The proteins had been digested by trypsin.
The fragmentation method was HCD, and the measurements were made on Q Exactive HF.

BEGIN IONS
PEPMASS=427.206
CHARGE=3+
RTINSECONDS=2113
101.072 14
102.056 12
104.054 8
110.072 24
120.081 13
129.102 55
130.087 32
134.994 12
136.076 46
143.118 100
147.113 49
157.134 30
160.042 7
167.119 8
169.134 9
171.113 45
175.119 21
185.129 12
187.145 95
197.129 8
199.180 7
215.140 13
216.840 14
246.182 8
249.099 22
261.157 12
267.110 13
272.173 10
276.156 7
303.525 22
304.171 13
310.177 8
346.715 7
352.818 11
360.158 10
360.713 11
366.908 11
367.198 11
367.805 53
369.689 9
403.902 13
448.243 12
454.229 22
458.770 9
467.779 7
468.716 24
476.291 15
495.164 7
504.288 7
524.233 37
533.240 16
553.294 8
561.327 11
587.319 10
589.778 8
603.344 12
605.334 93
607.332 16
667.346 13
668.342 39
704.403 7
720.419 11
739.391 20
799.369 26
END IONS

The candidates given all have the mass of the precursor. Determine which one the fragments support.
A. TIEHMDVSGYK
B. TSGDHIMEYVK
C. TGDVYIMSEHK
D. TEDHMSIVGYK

A, peptide TIEHMDVSGYK. b and y ions that find a matching peak: 10 for A, 3 for B, 3 for C and 4 for D.

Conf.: 0.99
Assignments:
ion	m/z
immonium E	102.06
immonium M	104.05
immonium H	110.07
y1-H2O	129.10
y1-NH3	130.09
immonium Y	136.08
y1	147.11
a2	187.15
b2-H2O	197.13
b2	215.14
y2	310.18
y3	367.20
y4	454.23
y8²⁺	468.72
y9-H2O²⁺	524.23
y9²⁺	533.24
y5	553.29
y10²⁺	589.78
y7	799.37
Another precursor seems to contribute: AHRLEILTAEK (3+, m/z 427.58): y2 276.16, y4 448.24, y5 561.33, b5 607.33, b6 720.42